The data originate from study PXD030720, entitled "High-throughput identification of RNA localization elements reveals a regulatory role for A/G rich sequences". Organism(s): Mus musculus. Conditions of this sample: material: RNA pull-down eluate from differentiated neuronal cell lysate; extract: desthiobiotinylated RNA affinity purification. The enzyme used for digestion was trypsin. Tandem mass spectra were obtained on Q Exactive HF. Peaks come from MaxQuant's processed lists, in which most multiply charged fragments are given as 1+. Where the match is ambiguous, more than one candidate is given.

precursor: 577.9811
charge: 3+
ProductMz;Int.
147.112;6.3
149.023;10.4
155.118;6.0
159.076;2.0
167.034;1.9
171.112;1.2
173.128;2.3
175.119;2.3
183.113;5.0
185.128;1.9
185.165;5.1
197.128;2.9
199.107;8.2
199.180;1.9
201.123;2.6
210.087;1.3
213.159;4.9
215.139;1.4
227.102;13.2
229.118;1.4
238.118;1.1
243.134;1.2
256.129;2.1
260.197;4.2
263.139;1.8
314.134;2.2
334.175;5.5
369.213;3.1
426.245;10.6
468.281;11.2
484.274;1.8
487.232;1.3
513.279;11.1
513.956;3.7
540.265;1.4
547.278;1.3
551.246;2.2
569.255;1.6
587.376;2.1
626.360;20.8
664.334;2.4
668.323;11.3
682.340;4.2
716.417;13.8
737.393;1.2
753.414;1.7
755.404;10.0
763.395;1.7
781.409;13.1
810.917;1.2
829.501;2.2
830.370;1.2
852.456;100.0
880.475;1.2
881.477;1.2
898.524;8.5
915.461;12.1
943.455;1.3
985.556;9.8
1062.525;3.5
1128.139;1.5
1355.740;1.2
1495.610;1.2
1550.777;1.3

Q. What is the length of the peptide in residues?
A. 17 residues.

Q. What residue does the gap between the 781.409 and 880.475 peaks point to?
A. Taking the difference yields 99.066, in agreement with valine (V), residue mass 99.068.

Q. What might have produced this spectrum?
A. VPSEPSALVPELSPGPR (confidence 99%)

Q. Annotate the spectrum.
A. 159.076 = internal SA; 173.128 = internal LS-CO; 175.119 = y1; 183.113 = internal LS-H2O; 185.128 = internal AL; 185.165 = internal LV-CO; 197.128 = b2; 199.107 = internal EP-CO; 201.123 = internal LS; 213.159 = internal LV; 215.139 = internal EL-CO; 227.102 = internal EP; 238.118 = internal PSA-H2O; 243.134 = internal EL; 256.129 = internal PSA; 314.134 = internal PSE; 369.213 = internal PSAL; 426.245 = y4; 468.281 = internal PSALV; 513.279 = y5; 569.255 = internal PSEPSA; 626.360 = y6; 668.323 = b7; 737.393 = y7-H2O; 753.414 = a8; 755.404 = y7; 763.395 = b8-H2O; 781.409 = b8; 852.456 = y8; 880.475 = b9; 881.477 = b9 M+1

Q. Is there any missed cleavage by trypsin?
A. None.